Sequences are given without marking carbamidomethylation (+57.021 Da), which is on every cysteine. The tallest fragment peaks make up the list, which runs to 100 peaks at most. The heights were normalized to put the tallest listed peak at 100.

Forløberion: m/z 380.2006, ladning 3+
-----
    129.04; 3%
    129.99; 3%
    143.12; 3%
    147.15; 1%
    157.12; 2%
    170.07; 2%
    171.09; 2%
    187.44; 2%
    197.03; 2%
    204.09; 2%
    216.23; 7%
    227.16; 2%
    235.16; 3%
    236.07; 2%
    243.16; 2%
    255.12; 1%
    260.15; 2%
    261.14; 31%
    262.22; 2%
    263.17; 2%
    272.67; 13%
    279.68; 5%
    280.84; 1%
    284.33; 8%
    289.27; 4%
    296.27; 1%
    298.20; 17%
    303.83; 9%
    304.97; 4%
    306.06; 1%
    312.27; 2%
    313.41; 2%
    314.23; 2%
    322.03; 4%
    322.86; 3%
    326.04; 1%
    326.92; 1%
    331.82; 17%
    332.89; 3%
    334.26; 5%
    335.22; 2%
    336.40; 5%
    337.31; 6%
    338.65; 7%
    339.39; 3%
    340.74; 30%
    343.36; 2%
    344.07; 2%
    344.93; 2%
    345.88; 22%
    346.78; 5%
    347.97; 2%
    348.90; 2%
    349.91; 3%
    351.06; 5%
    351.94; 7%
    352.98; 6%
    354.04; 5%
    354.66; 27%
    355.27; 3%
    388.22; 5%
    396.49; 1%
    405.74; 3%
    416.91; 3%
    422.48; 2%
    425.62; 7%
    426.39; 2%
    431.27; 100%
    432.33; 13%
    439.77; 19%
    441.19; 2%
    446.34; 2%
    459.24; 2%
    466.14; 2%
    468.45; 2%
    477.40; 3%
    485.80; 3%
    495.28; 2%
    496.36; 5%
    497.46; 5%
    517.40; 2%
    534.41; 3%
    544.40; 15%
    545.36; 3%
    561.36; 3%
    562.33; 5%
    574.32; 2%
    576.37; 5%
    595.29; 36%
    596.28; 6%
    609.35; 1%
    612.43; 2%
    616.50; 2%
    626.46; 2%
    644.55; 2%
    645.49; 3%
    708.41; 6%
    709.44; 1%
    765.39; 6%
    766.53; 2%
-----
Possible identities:
#1 VHNDELGLGGK, 99%
Modified residues: none
Theoretical neutral mass: 1137.5778 Da
Error: +1.9 ppm
Share of listed intensity explained: 52%
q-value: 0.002
From protein: Glutamyl-tRNA amidotransferase subunit A (gatA, Q602C1)
Protein positions: 88-98
Measured neutral mass: 1137.580 Da
Order not shown by the fragments: V1-E5, G10-K11
Assigned peaks:
ion	m/z
y5	431.27
b5	595.29
y3	261.14
b6++	354.66
b6-H2O++	345.88
b8++	439.77
b5++	298.20
y6	544.40
y6++	272.67
y5 isotope	432.33
b6	708.41
b7	765.39
b5 isotope	596.28
y6 isotope	545.36
y2	204.09
b7 isotope	766.53
b6 isotope	709.44

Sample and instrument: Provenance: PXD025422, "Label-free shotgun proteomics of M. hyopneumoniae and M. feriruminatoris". Species in the dataset: Mesomycoplasma hyopneumoniae 232 and Mycoplasma feriruminatoris. Conditions of this sample: strain: 232; material: cells; medium: Hayflick medium without glucose with 0.5% sodium pyruvate; time: 48 h growth. Protease: trypsin. These are CID spectra acquired on LTQ Orbitrap Velos. Expect fragment mass errors of up to 0.5 m/z.